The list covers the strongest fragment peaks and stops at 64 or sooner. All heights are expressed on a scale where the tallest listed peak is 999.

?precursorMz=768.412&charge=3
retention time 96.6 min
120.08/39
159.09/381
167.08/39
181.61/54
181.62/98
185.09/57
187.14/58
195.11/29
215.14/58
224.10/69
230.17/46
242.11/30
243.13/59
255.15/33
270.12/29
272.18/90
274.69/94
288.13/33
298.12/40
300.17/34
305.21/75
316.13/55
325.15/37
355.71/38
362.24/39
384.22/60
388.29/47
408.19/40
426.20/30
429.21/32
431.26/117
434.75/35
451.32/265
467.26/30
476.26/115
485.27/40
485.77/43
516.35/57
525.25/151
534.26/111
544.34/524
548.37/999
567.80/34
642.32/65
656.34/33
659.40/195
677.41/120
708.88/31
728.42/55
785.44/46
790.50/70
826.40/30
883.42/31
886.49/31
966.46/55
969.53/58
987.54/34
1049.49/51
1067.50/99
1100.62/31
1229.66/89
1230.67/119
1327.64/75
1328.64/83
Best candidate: (+304.21)-GS(+79.97)LPSGTTIEWLEPK(+304.21) (confidence 99%)
Modified residues: a TMTpro tag on the N-terminus, phosphorylation on S2 and a TMTpro tag on K15; Calculated monoisotopic mass: 2302.2107 Da; Intensity explained: 76%; Bond coverage: 9 of 14; Measured neutral mass: 2302.214 Da
Peak annotations: 451.32 is y1, 548.37 is y2, 274.69 is y2++, 677.41 is y3, 790.50 is y4, 362.24 is b1, 642.32 is b3, 826.40 is b5, 883.42 is b6, 1327.64 is b10, 659.40 is y3-H2O, 431.26 is b2-H3PO4, 544.34 is b3-H3PO4, 728.42 is b5-H3PO4, 785.44 is b6-H3PO4, 886.49 is b7-H3PO4, 966.46 is b7-H2O, 987.54 is b8-H3PO4, 1067.50 is b8-H2O, 1100.62 is b9-H3PO4, 1229.66 is b10-H3PO4, 167.08 is internal PS-H2O, 185.09 is internal PS, 187.14 is internal TI-CO, 215.14 is internal TI, 224.10 is internal PSG-H2O, 242.11 is internal PSG, 243.13 is internal IE, 272.18 is internal WL-CO, 288.13 is internal EW-CO, 298.12 is internal EW-H2O, 300.17 is internal WL, 316.13 is internal EW, 429.21 is internal IEW, 159.09 is immonium W, 305.21 is tag ion, 1230.67 is b10-H3PO4 M+1, 1328.64 is b10 M+1

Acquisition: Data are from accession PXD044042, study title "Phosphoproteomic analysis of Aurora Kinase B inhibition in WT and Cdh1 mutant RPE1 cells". The material is from Homo sapiens. Sample conditions: strain: RPE1; material: cells; tmt mix: wild type and Cdh1 mutant, barasertib and untreated. The enzyme used for digestion was trypsin. Acquired on Orbitrap Eclipse with HCD.